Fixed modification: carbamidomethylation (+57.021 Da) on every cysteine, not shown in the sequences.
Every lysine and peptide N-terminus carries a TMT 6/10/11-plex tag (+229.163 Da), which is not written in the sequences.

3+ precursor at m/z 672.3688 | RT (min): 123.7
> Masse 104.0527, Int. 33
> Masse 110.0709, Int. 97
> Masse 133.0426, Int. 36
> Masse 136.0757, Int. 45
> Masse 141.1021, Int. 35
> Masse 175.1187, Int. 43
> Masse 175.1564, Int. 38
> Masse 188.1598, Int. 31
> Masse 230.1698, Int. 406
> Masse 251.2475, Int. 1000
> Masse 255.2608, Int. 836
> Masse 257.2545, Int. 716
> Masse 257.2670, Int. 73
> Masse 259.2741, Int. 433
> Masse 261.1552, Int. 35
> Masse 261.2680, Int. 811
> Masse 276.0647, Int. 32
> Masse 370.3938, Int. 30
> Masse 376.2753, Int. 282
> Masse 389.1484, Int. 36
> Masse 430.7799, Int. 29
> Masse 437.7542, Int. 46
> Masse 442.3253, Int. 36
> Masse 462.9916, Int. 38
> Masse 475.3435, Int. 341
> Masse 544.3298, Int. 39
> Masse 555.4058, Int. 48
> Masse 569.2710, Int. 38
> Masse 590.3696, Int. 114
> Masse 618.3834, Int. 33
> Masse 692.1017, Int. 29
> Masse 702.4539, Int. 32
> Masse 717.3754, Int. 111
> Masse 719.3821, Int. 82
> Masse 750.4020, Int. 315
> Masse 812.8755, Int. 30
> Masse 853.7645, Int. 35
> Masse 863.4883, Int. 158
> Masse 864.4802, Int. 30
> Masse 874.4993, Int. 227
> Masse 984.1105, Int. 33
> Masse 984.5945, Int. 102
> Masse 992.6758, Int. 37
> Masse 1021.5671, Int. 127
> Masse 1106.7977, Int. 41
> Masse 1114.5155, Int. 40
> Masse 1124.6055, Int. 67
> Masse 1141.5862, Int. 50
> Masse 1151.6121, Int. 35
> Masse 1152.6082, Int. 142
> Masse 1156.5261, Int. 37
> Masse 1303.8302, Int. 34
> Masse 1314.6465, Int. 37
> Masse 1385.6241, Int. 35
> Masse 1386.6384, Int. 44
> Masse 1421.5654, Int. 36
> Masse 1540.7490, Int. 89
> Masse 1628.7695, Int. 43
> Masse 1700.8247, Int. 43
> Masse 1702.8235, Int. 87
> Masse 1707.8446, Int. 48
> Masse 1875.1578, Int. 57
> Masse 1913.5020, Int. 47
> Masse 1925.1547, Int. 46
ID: KDGDFMLCDVK, probability 99%
Modified residues: only the fixed ones | Monoisotopic mass: 2014.0836 Da | Bond coverage: 8 of 10 | Order taken from the database: K1-D2, G3-D4
Peak assignments:
* 376.2753 = y1
* 475.3435 = y2
* 590.3696 = y3
* 750.4020 = y4
* 863.4883 = y5
* 1141.5862 = y7
* 702.4539 = b2
* 874.4993 = b4
* 437.7542 = b4²⁺
* 1021.5671 = b5
* 1152.6082 = b6
* 1540.7490 = b9
* 389.1484 = internal LCD
* 104.0527 = imm(M)
* 133.0426 = imm(C(cam))
* 230.1698 = cleaved tag

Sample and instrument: Source species: Mytilus galloprovincialis. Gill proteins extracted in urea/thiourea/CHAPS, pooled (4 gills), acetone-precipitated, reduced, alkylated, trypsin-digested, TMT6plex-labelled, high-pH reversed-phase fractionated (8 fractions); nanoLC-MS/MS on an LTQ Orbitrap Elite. Proteolysis was carried out with trypsin. Instrument: LTQ Orbitrap Elite.